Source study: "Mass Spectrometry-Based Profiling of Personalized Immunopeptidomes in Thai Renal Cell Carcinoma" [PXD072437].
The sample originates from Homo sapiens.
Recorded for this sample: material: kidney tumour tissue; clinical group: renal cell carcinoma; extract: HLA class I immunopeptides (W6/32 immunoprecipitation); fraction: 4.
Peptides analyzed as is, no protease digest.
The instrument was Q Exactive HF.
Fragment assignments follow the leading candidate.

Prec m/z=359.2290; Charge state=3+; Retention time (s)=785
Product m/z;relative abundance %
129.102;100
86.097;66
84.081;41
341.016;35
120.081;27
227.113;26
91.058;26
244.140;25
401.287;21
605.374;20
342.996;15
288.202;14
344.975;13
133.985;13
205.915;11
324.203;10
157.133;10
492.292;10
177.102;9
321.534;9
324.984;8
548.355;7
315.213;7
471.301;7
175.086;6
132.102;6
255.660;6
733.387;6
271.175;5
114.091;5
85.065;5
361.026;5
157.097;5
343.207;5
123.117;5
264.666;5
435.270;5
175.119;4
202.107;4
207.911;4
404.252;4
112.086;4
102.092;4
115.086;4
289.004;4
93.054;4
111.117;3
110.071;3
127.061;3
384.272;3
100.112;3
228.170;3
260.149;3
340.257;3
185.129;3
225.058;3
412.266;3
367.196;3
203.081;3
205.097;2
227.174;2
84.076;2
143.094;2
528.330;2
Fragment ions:
- y1, 132.102
- y2, 288.202
- y3, 401.287
- y4, 548.355
- y5, 605.374
- b2, 244.140
- b3, 343.207
- b4, 471.301
- b5, 528.330
- b5(2+), 264.666
- y1-H2O, 114.091
- y2-NH3, 271.175
- b2-NH3, 227.113
- b5-H2O(2+), 255.660
- a3, 315.213
- internal RVK, 384.272
- immonium K-NH3, 84.081
- immonium L/I, 86.097
- immonium R-NH3, 112.086
- immonium F, 120.081
Top candidate: SRVKGFLRL
ID confidence: high, 99%
Alternatives: none close
Modifications: none
Mass error: -1.0 ppm
Cleavages seen: 7 of 8
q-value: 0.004
Protein match: E3 ubiquitin-protein ligase NEDD4-like (NEDD4L, Q96PU5)
Location: 140-148
Neutral mass: 1074.665 Da
Order taken from the database: S1-R2